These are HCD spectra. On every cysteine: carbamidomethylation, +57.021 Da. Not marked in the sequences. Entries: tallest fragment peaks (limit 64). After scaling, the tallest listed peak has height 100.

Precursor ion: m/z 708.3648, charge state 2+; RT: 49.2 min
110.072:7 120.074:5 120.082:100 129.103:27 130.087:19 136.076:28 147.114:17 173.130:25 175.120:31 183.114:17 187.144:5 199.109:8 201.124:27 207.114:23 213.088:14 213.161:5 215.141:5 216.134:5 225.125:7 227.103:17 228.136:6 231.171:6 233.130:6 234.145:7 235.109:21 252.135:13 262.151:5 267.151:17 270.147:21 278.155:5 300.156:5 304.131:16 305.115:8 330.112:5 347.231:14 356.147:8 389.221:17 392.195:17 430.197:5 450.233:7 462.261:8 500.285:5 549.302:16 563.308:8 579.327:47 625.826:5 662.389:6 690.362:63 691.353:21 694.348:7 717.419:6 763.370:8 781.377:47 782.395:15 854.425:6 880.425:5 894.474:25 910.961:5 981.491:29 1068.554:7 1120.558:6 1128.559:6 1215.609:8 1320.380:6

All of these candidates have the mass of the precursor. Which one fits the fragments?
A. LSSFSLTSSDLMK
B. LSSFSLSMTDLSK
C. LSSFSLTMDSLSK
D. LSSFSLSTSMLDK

B, which is LSSFSLSMTDLSK.

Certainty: 0.90
Peak annotations:
* 120.082 = F immonium
* 781.377 = y7
* 981.491 = y9
* 129.103 = y1-H2O
* 201.124 = b2
* 894.474 = y8
* 173.130 = a2
* 207.114 = SF-CO internal
* 270.147 = b3-H2O
* 235.109 = SF internal
* 130.087 = y1-NH3
* 183.114 = b2-H2O
* 147.114 = y1
* 347.231 = y3
* 462.261 = y4
* 563.308 = y5
* 1215.609 = y11
* 763.370 = y7-H2O
* 234.145 = y2
* 694.348 = y6
* 1128.559 = y10
* 216.134 = y2-H2O